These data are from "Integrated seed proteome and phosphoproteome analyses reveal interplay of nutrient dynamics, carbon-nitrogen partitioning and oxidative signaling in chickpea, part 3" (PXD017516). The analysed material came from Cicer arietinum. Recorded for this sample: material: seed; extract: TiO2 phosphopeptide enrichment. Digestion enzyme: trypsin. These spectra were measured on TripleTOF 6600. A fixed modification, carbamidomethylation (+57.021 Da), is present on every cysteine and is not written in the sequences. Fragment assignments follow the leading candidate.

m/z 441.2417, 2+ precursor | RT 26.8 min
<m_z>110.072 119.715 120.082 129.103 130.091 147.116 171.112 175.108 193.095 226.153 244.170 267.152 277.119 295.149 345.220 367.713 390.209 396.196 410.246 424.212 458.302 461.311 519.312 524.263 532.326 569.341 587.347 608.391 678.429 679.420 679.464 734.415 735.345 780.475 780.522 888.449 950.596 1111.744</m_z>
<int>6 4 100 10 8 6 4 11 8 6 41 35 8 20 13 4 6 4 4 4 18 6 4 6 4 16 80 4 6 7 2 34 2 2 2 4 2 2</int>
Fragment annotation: y1 +K (147.116), y2 +P (244.170), y3 +T (345.220), y4 +I (458.302), y5 +E (587.347), y6 +F (734.415), y6++ (367.713), b2 +FF (295.149), y1-H2O (129.103), y5-H2O (569.341), a2 (267.152), a3 (396.196), internal-FEI (390.209), imm. F (120.082)
Hits: {"FFEITPK": "secure"}
Elemental formula: C44H64N8O11; Intensity explained: 77%; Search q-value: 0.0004; Source protein: Provicilin-like (LOC101510367, A0A1S2XYZ0); Measured neutral mass: 880.469 Da